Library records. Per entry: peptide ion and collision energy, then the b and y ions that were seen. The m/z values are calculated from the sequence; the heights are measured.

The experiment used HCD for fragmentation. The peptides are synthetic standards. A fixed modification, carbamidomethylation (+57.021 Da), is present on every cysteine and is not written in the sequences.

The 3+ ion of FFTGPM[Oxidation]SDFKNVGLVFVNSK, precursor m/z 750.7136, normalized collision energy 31
147.113 18 y1
234.145 25 y2
295.144 76 b2
347.200 2 y6^2+
348.188 63 y3
396.192 17 b3
447.256 37 y4
594.325 89 y5
602.856 7 y11^2+
676.390 13 y12^2+
693.393 49 y6
777.420 14 y14^2+
806.477 22 y7
850.937 7 y15^2+
863.499 100 y8
899.464 35 y16^2+
927.975 50 y17^2+
962.567 20 y9
978.498 78 y18^2+
1052.033 7 y19^2+
1076.610 27 y10
1204.705 6 y11
1351.773 8 y12
1553.832 2 y14

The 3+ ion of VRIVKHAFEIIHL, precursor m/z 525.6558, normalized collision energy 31
132.102 38 y1
269.161 64 y2
367.245 18 b6^2+
382.245 9 y3
402.764 48 b7^2+
468.329 11 b4
476.298 14 b8^2+
490.272 27 y8^2+
540.819 26 b9^2+
596.424 44 b5
597.361 68 b10^2+
624.372 12 y5
653.903 100 b11^2+
722.433 9 b12^2+
771.440 25 y6
842.477 19 y7

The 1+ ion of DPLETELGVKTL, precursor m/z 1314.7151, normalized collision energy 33
213.087 29 b2
326.171 44 b3
361.245 41 y3
455.214 100 b4
460.313 8 y4
517.334 32 y5
556.261 46 b5
630.419 30 y6
685.304 70 b6
759.461 8 y7
798.388 49 b7
855.409 66 b8
860.509 18 y8
954.478 23 b9
989.551 7 y9
1199.688 7 y11

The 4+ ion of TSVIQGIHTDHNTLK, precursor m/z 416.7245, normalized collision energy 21
147.113 5 y1
189.087 40 b2
243.129 1 y6^3+
260.197 2 y2
288.155 4 b3
306.677 3 y5^2+
322.498 3 y8^3+
361.245 2 y3
379.200 4 y10^3+
397.204 4 b11^3+
414.714 3 y7^2+
421.886 7 y11^3+
459.581 67 y12^3+
468.900 1 b13^3+
475.287 4 y4
483.244 12 y8^2+
492.604 45 y13^3+
521.614 17 y14^3+
539.786 2 y9^2+
568.296 67 y10^2+
586.320 2 b6
612.346 3 y5
632.326 100 y11^2+
688.868 95 y12^2+
727.373 2 y6
828.421 3 y7
965.480 2 y8

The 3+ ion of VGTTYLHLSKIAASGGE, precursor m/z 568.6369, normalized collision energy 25
148.060 16 y1
157.097 20 b2
205.082 10 y2
258.145 4 b3
262.103 4 y3
349.135 7 y4
420.173 5 y5
491.210 3 y6
535.285 6 y11^2+
591.828 5 y12^2+
604.294 2 y7
642.869 1 b12^2+
673.359 11 y13^2+
678.388 2 b13^2+
721.904 2 b14^2+
723.883 19 y14^2+
732.389 2 y8
750.414 1 b15^2+
772.399 1 b7
774.407 42 y15^2+
778.925 4 b16^2+
802.918 100 y16^2+
819.421 13 y9
932.505 4 y10
1069.564 3 y11

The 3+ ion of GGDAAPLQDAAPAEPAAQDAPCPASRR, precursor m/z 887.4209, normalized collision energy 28
175.119 7 y1
230.077 10 b3
301.114 10 b4
372.151 12 b5
457.735 10 y8^2+
582.288 3 b7
698.841 19 y13^2+
843.425 3 y7
847.407 71 y16^2+
882.926 27 y17^2+
914.463 17 y8
918.445 39 y18^2+
967.448 7 b11
975.958 39 y19^2+
1039.987 32 y20^2+
1096.529 12 y21^2+
1145.056 100 y22^2+
1180.574 7 y23^2+

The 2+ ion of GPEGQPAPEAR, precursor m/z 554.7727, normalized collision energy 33
155.081 13 b2
175.119 3 y1
246.156 4 y2
284.124 18 b3
320.674 2 y6^2+
341.146 4 b4
469.204 10 b5
472.251 9 y4
526.262 3 y10^2+
543.289 4 y5
637.294 1 b7
640.341 100 y6
768.400 3 y7
825.421 15 y8
954.464 6 y9